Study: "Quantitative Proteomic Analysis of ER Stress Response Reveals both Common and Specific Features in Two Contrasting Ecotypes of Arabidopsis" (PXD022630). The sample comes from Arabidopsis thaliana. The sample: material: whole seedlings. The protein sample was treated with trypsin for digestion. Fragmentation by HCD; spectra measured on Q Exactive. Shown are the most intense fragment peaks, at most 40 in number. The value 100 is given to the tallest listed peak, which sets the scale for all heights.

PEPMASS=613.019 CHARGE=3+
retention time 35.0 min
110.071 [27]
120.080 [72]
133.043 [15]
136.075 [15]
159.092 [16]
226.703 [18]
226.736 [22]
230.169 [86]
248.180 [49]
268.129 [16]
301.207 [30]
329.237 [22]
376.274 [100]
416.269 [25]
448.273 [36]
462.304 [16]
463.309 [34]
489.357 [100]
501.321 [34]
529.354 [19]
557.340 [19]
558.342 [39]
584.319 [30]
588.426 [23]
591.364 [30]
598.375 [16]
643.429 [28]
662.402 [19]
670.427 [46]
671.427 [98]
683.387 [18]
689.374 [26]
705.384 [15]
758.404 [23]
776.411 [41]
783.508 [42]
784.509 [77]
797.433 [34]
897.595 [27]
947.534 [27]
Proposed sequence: [TMT6plex]-VSLC[Carbamidomethyl]SLSDGTVLK[TMT6plex]
Confidence: 0.99
PTMs: a TMT 6/10/11-plex tag on the N-terminus, carbamidomethylation on C4 and a TMT 6/10/11-plex tag on K13
Elemental formula: C74[13C]8H143N17[15N]2O25S
Calculated mass: 1836.0432 Da
Matched intensity: 32%
Backbone bonds with an ion: 7 of 12
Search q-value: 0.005
Residues whose order the peaks leave open: C4-S5, L6-T10
Peak assignments: 489.36: y2, 376.27: y1, 230.17: cleaved tag, 776.41: b5, 416.27: b2, 588.43: y3, 758.40: b5-H2O, 329.24: b1, 529.35: b3, 133.04: C(cam) immonium